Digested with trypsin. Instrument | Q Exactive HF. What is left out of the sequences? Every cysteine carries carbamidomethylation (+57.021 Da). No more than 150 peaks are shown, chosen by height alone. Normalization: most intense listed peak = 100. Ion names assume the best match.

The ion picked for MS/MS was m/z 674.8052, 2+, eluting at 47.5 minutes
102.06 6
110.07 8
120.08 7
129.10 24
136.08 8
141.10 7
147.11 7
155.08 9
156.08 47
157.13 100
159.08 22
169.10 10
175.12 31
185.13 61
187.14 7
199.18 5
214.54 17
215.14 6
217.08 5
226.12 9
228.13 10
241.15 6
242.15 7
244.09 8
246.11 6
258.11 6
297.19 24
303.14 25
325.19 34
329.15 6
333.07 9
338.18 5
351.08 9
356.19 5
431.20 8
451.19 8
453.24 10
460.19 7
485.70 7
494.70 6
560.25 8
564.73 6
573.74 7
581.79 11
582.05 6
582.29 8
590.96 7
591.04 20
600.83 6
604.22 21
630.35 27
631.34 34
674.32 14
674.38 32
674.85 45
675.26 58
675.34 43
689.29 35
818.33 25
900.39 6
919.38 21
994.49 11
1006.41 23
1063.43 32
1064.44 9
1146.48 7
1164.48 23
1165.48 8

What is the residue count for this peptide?
12 residues.

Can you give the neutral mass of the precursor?
1347.596 Da, which is the difference m/z − 1.00728 multiplied by 2.

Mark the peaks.
y(1) +H 156.08 | y(2) +F 303.14 | y(3) +Q 431.20 | y(4) +E 560.25 | y(5) +E 689.29 | y(6) +E 818.33 | y(7) +T 919.38 | y(7)^2 460.19 | y(8) +S 1006.41 | y(9) +G 1063.43 | y(10) +T 1164.48 | b(2) +AL 185.13 | y(7)-H2O^2 451.19 | y(8)-H2O^2 494.70 | y(10)-H2O 1146.48 | y(10)-H2O^2 573.74 | b(4)-H2O 325.19 | b(9)-H2O 900.39 | a(2) 157.13 | internal TG 159.08 | internal LT-CO 187.14 | internal LT 215.14 | internal TGS 246.11 | internal EQ 258.11 | Imm-E 102.06 | Imm-H 110.07 | Imm-F 120.08 | y(9) iso1 1064.44 | y(10) iso1 1165.48

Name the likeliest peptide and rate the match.
ALTGSTEEEQFH [firm]

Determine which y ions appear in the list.
y1, y2, y3, y4, y5, y6, y7, y8, y9 and y10.

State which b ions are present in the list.
b2.